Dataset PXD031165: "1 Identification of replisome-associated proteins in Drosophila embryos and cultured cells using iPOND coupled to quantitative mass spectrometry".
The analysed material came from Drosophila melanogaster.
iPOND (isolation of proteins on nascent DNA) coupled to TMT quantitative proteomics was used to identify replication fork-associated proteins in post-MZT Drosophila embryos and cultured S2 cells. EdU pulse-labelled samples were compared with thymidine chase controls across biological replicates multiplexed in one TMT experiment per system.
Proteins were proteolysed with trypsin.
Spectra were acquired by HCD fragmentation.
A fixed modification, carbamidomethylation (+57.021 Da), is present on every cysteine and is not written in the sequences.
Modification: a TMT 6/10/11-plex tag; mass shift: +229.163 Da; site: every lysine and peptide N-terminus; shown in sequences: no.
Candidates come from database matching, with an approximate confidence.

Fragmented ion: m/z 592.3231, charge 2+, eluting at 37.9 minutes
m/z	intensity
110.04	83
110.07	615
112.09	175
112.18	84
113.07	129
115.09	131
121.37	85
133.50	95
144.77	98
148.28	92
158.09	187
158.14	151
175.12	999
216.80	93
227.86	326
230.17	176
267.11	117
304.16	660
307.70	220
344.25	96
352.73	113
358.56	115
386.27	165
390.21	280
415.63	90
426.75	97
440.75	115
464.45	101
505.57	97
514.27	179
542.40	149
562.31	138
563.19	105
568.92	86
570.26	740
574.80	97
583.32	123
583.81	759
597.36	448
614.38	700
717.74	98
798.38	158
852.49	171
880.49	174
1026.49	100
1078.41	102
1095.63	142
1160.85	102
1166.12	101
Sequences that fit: {"RIDHEER": 0.75, "other": 0.25}
Neutral mass: 1182.632 Da
Marked peaks: 110.07 is Imm-H, 112.09 is Imm-R-NH3, 158.09 is y(1)-NH3, 175.12 is y(1), 230.17 is intact tag, 267.11 is int(HE), 304.16 is y(2), 386.27 is b(1), 440.75 is b(5)^2+, 570.26 is y(4), 583.32 is p-H2O^2+, 583.81 is p-NH3^2+, 597.36 is b(3)-NH3, 614.38 is b(3), 798.38 is y(6), 852.49 is a(5), 880.49 is b(5)